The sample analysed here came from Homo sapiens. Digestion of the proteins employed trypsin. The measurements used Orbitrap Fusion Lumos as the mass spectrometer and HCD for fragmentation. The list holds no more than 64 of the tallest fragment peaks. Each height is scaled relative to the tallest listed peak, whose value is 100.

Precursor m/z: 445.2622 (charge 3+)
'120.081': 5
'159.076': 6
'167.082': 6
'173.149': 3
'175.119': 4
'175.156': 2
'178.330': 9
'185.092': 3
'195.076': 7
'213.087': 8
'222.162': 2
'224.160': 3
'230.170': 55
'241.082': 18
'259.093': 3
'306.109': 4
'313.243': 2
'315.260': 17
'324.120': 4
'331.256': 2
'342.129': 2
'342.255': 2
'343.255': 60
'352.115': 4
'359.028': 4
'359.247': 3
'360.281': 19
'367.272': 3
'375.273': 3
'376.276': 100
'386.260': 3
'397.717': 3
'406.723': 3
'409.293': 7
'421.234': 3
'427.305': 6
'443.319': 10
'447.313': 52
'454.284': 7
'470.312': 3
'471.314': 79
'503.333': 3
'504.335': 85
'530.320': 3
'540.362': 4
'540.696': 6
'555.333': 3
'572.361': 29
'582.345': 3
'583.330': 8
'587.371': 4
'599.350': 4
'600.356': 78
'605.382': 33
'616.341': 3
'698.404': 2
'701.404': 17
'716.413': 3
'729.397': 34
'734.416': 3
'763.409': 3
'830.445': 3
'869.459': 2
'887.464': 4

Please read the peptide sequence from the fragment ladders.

The precursor's neutral mass is 1332.765 Da, given m/z 445.2622 and charge 3+.

y series, reading in from the C-terminus, initial value water plus a proton (19.018):
y1 376.276: +357.258 = K(+229.16)
y2 447.313: +71.037 = A
y3 504.335: +57.022 = G
y4 605.382: +101.047 = T
From the last y ion to the whole peptide (MH+): 728.39 = unidentified residues

From the N-terminus, the b series, with one proton (1.007) as its origin:
b1 343.255: +342.248 = L/I with the terminal +229.16
b2 471.314: +128.059 = Q
b3 600.356: +129.042 = E
b4 729.397: +129.041 = E
b5 830.445: +101.048 = T
b6 887.464: +57.019 = G
MH+ - H2O - last b ion: 428.30 = a mass that would fit A + K(+229.16)

Calculated mass 1332.765 Da; matched peptide (tmt)-LQEETGAK(tmt). The masses do not tell L from I, so that choice is not read from the ladders.

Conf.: 99%
Fragment annotation: 159.08 internal TG | 224.16 y2++ | 230.17 tag ion | 241.08 internal EE-H2O | 259.09 internal EE | 315.26 a1 | 343.26 b1 | 359.25 y1-NH3 | 376.28 y1 | 443.32 a2 | 447.31 y2 | 454.28 b2-NH3 | 471.31 b2 | 504.34 y3 | 572.36 a3 | 582.35 b3-H2O | 583.33 b3-NH3 | 587.37 y4-H2O | 600.36 b3 | 605.38 y4 | 701.40 a4 | 716.41 y5-H2O | 729.40 b4 | 830.45 b5 | 869.46 b6-H2O | 887.46 b6